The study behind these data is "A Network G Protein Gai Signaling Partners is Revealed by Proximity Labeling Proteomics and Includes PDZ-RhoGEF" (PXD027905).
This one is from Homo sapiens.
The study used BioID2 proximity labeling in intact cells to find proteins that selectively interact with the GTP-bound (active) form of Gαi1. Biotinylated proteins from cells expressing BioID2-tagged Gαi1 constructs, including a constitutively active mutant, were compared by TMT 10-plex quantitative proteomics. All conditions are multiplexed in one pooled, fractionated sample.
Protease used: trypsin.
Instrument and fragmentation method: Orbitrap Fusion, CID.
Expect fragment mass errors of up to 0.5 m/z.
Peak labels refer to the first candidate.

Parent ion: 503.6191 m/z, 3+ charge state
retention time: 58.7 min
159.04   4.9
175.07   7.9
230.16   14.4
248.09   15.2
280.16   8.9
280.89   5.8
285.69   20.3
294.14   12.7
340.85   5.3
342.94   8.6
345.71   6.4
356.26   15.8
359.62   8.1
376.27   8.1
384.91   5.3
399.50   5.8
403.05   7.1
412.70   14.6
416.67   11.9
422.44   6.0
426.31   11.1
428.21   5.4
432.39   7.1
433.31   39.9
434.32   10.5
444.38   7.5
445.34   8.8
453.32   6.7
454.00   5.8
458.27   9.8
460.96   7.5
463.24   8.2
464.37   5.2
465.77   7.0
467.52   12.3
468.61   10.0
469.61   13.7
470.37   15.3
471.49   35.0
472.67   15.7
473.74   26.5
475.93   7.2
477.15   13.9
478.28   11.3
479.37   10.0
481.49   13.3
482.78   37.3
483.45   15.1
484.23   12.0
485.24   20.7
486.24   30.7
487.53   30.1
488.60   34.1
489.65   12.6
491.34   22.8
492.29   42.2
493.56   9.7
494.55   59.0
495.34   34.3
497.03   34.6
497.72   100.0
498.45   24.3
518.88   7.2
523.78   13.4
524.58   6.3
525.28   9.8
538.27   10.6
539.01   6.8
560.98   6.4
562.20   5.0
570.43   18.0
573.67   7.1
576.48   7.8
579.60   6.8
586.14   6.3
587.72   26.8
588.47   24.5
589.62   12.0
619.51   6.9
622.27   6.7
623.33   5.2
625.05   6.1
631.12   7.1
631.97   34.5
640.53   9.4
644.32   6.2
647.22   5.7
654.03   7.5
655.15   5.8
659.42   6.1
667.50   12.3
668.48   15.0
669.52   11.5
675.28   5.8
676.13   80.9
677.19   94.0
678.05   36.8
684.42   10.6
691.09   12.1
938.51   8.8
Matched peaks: y_1 +R at 175.07 | y_3 +QC(+57.02) at 463.24 | y_4 +I at 576.48 | y_5 +T at 677.19 | b_4 2+ at 467.52 | b_5 2+ +I at 523.78 | precursor-H2O 3+ at 497.72 | y_5 13C at 678.05
Ranking:
* (+229.16)-K(+229.16)MNTIQC(+57.02)R (good)
Mods: a TMT 6/10/11-plex tag on the N-terminus, a TMT 6/10/11-plex tag on K1 and carbamidomethylation on C7; Theoretical neutral mass: 1507.8369 Da; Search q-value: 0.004; Source protein: HEAT repeat-containing protein 3 (HEATR3, Q7Z4Q2); Position in protein: 458-465; Taxon: Homo sapiens; Precursor neutral mass: 1507.835 Da